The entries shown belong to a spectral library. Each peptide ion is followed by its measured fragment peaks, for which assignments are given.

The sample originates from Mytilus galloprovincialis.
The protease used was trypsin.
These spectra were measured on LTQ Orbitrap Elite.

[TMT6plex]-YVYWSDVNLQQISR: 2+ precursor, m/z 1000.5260
101.070 6 imm(Q)
110.071 6
136.076 9 imm(Y)
175.119 17 y_1
186.153 9
188.159 6
191.081 4
197.128 4
214.118 4 VN internal
228.134 5 NL internal
230.170 100 cleaved tag
240.098 6
245.124 11 y_2-NH3
251.247 47
253.242 57
253.254 42
255.248 57
255.260 42
257.124 7 QQ internal
257.255 24
257.268 20
259.274 24
262.150 6 y_2
315.176 8
317.175 17
322.154 5 YW-CO internal
345.290 11
350.150 5 YW internal
351.310 5
356.192 5 NLQ internal
365.238 41 a_1
370.207 5 LQQ internal
375.235 5 y_3
393.233 66 b_1
464.307 20 a_2
483.292 9 LQQI internal
492.302 39 b_2
503.292 7 y_4
529.261 5
627.372 12 a_3
631.352 6 y_5
655.365 36 b_3
744.436 4 y_6
841.447 13 b_4
858.472 9 y_7
957.547 28 y_8
1043.504 41 b_6
1069.699 5
1072.556 4 y_9
1142.557 5 b_7
1159.597 11 y_10
1246.258 6
1256.599 9 b_8
1337.231 5
1345.670 17 y_11
1508.730 20 y_12
1568.387 4
1568.572 5
1607.795 18 y_13
1714.436 5
1842.889 12
1844.918 37
1890.460 5
1966.266 5
Confidence: 99%

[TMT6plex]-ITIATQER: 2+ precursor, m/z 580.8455
101.071 1 imm(Q)
116.070 2
136.076 2
158.092 4 y_1-NH3
173.150 1
175.119 14 y_1
186.153 2
187.144 3
188.160 2
215.139 3
229.166 1
230.114 2
230.170 31 cleaved tag
248.181 1
251.248 18
253.254 28
255.248 17
255.261 15
257.255 26
259.262 19
259.274 12
261.268 20
269.124 2
286.176 2
287.135 1 y_2-NH3
301.244 2
304.162 2 y_2
315.259 6 a_1
329.239 2
343.254 5 b_1
376.276 2
380.156 2
397.183 2
415.193 1 y_3-NH3
432.221 1 y_3
444.301 7 b_2
445.770 100
458.281 2
463.308 1
516.242 2 y_4-NH3
529.391 2 a_3
533.267 2 y_4
557.386 8 b_3
591.368 1
604.306 2 y_5
628.423 9 b_4
699.425 1
701.475 1 a_5
704.447 1
711.460 2 b_5-H2O
717.388 3 y_6
729.470 4 b_5
774.408 1
818.436 9 y_7
833.487 2
931.521 4
959.529 2
962.533 1
988.538 2
1002.557 4
1003.557 14
1005.565 3
1006.561 12
1160.682 9 precursor
Confidence: 99%

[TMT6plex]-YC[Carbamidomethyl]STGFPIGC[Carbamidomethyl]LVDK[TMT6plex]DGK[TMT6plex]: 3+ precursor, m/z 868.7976
120.081 13 imm(F)
133.043 7 imm(C(cam))
136.076 4 imm(Y)
173.150 6
175.156 3
183.149 12
186.153 6
188.160 7
229.167 3
230.170 81 cleaved tag
253.242 64
253.254 99
255.249 78
255.261 97
257.255 62
259.262 78
259.274 41
261.269 100
268.166 5 PIG internal
330.270 3
351.312 4
365.238 13 a_1
376.275 3 y_1
393.233 18 b_1
400.200 3
428.195 5 PIGC[Carbamidomethyl] internal
433.297 31 y_2
453.294 4 y_4 2+
525.268 7 a_2
548.323 9 y_3
553.264 15 b_2
612.303 9 a_3
640.293 8 b_3
640.346 3 PIGC[Carbamidomethyl]LV internal
713.348 9 a_4
741.345 11 b_4
747.454 5
750.458 5
755.370 3
775.248 4
780.353 4 b_5-H2O
798.365 53 b_5
830.974 3
865.480 4
905.581 10 y_4
917.439 38 a_6
945.435 46 b_6
947.425 4
1017.519 3
1020.610 7 y_5
1119.669 3 y_6
1127.562 4
1155.562 5 b_8
1227.648 3
1292.678 6
1295.682 3
1372.602 4
1449.821 10 y_9
1450.788 6
1501.805 4
1503.799 8
1562.865 4
1659.921 13
1689.803 3
Confidence: 99%

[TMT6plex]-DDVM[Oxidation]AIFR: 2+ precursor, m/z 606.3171
110.071 24
112.087 6 imm(R-NH3)
116.070 9
120.081 46 imm(F)
157.108 6 y_1-H2O
158.092 20 y_1-NH3
159.100 6
173.150 6
175.119 71 y_1
183.113 7
186.153 7
190.098 13
230.125 9
230.170 44 cleaved tag
248.180 6
251.248 72
253.254 79
255.248 79
255.261 64
257.255 66
259.262 54
259.274 61
262.178 6
273.212 10
305.161 45 y_2-NH3
306.169 9
317.202 16 a_1
322.187 16 y_2
345.197 20 b_1
376.277 12
388.239 20
390.213 8
432.231 18 a_2
435.270 7 y_3
460.224 88 b_2
461.251 9
504.293 28
506.309 22 y_4
517.281 10
518.274 10
531.296 100 a_3
559.249 7
559.291 53 b_3
561.313 17
589.345 15 y_5-CH4SO
642.329 66 b_4-CH4SO
645.370 10
685.370 19
688.415 49 y_6-CH4SO
706.325 10 b_4
713.366 78 b_5-CH4SO
717.397 7
777.363 8 b_5
798.450 7
803.444 33 y_7-CH4SO
826.452 16 b_6-CH4SO
918.465 14
989.506 23
990.503 64
992.510 62
1114.671 6
1147.629 71
1160.607 6
1183.532 6
Confidence: 99%

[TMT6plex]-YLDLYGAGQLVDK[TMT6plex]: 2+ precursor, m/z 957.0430
136.076 7 imm(Y)
173.150 4
176.160 5
186.088 4 GAG internal
186.153 4
188.160 7
229.119 3
230.170 86 cleaved tag
249.159 3
253.241 49
253.254 50
255.248 71
255.261 52
257.255 46
259.262 43
259.274 44
261.268 46
314.147 5 GAGQ internal
365.238 25 a_1
376.276 33 y_1
393.233 29 b_1
478.323 5 a_2
491.303 8 y_2
506.318 11 b_2
590.372 7 y_3
595.499 3
595.806 3
620.338 3
621.345 100 b_3
703.455 7 y_4
706.433 4 a_4
734.429 25 b_4
735.328 3
740.535 3
761.662 3
783.440 3
814.476 3
867.511 3
869.494 3 a_5
877.476 3
888.534 5 y_6
897.489 17 b_5
954.511 11 b_6
1010.585 3
1012.744 4
1016.586 4 y_8
1025.549 5 b_7
1071.064 4
1082.570 7 b_8
1099.594 4
1148.414 4
1185.650 5
1210.622 3 b_9
1230.451 4
1321.708 4
1369.875 3
1375.225 3
1422.744 3
1460.211 4
1526.813 4
1559.522 3
1757.903 5
1806.027 4
1887.297 4
Confidence: 99%